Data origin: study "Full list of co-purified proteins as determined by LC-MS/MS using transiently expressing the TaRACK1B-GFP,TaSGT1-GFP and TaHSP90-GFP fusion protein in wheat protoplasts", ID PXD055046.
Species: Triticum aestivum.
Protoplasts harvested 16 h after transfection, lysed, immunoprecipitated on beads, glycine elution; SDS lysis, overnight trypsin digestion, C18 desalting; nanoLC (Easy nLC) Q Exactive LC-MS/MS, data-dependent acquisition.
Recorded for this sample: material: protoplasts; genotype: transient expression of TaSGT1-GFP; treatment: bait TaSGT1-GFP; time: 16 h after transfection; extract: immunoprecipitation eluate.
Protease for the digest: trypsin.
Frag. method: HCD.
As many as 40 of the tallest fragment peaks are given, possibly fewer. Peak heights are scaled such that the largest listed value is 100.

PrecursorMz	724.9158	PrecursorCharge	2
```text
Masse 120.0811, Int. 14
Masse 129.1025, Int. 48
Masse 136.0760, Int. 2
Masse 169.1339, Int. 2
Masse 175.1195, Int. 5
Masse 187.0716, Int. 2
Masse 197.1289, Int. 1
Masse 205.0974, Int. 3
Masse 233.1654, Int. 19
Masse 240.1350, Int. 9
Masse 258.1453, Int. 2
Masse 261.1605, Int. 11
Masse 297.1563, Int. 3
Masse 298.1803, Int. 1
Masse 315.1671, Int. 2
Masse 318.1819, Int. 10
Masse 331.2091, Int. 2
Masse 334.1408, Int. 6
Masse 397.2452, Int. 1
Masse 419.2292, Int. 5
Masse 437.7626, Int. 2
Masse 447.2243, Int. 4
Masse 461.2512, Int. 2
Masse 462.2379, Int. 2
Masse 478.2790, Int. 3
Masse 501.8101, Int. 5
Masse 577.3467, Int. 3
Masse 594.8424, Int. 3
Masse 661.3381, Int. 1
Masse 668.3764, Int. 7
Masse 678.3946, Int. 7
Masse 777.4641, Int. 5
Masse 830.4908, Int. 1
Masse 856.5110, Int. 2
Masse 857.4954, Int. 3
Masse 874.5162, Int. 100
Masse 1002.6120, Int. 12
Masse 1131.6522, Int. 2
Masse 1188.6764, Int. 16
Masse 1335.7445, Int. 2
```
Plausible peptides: {"LFGEKPVTVFGVR": "99%"}
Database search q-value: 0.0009
Termini: one end was not made by the enzyme
Stretches of unproven order: G11-V12
Annotated peaks: {"immonium F": 120.0811, "PV-CO internal": 169.1339, "y1": 175.1195, "GE internal": 187.0716, "PV internal": 197.1289, "FG internal": 205.0974, "a2": 233.1654, "EK-H2O internal": 240.1350, "EK internal": 258.1453, "b2": 261.1605, "GEK-H2O internal": 297.1563, "GEK internal": 315.1671, "b3": 318.1819, "y3": 331.2091, "FGE internal": 334.1408, "PVTV internal": 397.2452, "a4": 419.2292, "y8++": 437.7626, "b4": 447.2243, "y4-NH3": 461.2512, "FGEK internal": 462.2379, "y4": 478.2790, "y9++": 501.8101, "y5": 577.3467, "y11++": 594.8424, "y12++": 668.3764, "y6": 678.3946, "y7": 777.4641, "y8-H2O": 856.5110, "y8-NH3": 857.4954, "y8": 874.5162, "y9": 1002.6120, "y10": 1131.6522, "y11": 1188.6764, "y12": 1335.7445}